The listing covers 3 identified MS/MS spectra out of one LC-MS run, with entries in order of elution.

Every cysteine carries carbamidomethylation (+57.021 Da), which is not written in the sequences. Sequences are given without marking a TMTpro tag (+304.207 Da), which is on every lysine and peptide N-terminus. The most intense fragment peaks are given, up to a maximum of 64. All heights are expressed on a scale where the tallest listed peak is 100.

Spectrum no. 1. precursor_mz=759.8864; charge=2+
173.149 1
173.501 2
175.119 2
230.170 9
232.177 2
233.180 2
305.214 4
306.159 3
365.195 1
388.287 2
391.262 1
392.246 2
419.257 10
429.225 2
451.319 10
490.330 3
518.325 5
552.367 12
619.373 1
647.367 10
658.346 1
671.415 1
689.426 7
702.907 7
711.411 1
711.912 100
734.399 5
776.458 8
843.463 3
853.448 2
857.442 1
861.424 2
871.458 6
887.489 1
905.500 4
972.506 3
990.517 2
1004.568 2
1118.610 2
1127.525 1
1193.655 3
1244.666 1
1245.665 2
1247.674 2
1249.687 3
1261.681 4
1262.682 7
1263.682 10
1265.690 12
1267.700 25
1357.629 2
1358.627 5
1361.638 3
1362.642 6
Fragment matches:
y1	175.119
intact tag	305.214
y2	306.159
b1	392.246
b5^2	429.225
b3	658.346
b5	857.442
y7	861.424
y9	1127.525
Best hit: SHEAQVQEMR
Match confidence: 90%
Mods: only the fixed ones | Precursor error: +0.1 ppm | Source protein: Myosin heavy chain 11 (Myh11, A0A8I5ZNN9) | Location: 1196-1205 | Taxon: Rattus norvegicus

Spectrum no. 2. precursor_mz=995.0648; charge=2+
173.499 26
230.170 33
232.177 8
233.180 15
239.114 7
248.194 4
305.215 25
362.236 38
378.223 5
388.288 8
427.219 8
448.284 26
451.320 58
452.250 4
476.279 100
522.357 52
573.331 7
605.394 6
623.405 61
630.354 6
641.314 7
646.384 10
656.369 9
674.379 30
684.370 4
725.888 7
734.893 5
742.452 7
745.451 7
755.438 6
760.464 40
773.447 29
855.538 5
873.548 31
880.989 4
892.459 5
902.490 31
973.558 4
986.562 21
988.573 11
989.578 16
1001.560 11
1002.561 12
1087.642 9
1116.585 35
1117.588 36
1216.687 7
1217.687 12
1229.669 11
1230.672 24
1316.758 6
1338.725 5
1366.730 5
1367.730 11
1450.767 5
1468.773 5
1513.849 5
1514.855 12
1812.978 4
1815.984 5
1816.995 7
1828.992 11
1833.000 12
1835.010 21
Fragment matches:
HT internal	239.114
intact tag	305.215
b1	362.236
PTVE internal	427.219
a2	448.284
y1	451.320
b2	476.279
y2	522.357
b3	573.331
y3-H2O	605.394
y3	623.405
PTVEVD internal	641.314
a4	646.384
b4-H2O	656.369
b4	674.379
y4-H2O	742.452
a5	745.451
b5-H2O	755.438
y4	760.464
b5	773.447
y5-H2O	855.538
y5	873.548
b6	902.490
a7	973.558
prec-NH3^2	986.562
y6	988.573
b7	1001.560
b7 iso1	1002.561
y7	1087.642
b8	1116.585
b8 iso1	1117.588
y8	1216.687
b9	1229.669
a10	1338.725
b10	1366.730
y11	1513.849
Best hit: GNPTVEVDLHTAK
Match confidence: 99%
Mods: only the fixed ones | Precursor error: -1.9 ppm

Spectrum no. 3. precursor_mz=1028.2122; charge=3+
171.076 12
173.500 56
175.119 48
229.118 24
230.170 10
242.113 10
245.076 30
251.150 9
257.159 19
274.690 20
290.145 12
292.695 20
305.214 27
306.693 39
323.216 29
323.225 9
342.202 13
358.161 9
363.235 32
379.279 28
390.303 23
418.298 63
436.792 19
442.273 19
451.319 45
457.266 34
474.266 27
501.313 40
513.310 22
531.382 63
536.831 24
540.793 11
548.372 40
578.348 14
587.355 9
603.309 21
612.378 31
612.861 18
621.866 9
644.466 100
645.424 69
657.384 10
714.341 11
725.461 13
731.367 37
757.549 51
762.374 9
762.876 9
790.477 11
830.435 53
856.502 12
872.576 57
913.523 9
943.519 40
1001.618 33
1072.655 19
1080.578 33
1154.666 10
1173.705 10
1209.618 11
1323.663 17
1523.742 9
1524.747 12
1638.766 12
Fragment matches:
y1	175.119
LD internal	229.118
DE internal	245.076
HL internal	251.150
y2	290.145
intact tag	305.214
LLD internal	342.202
LDE internal	358.161
a1	390.303
b1	418.298
y4	474.266
b2	531.382
y9^2	540.793
y5	603.309
b3	644.466
y6-NH3	714.341
y6	731.367
b4	757.549
y13^2	762.374
y13^2 iso1	762.876
y7	830.435
b5	872.576
y8	943.519
b6	1001.618
b7	1072.655
y9	1080.578
b8	1173.705
y10	1209.618
y11	1323.663
y13	1523.742
y13 iso1	1524.747
y14	1638.766
Best hit: ILLLDEATSALDAENEHLVQEALDR
Match confidence: 99%
Mods: only the fixed ones | Precursor error: -0.2 ppm | Source protein: ATP-binding cassette sub-family B member 10, mitochondrial (Abcb10, Q5FVL8) | Location: 619-643 | Taxon: Rattus norvegicus

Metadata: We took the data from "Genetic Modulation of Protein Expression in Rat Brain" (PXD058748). The sample derives from Rattus norvegicus. Sample details: material: whole brain. Digestion: trypsin. Fragmentation was carried out by HCD, with Orbitrap Fusion as the instrument.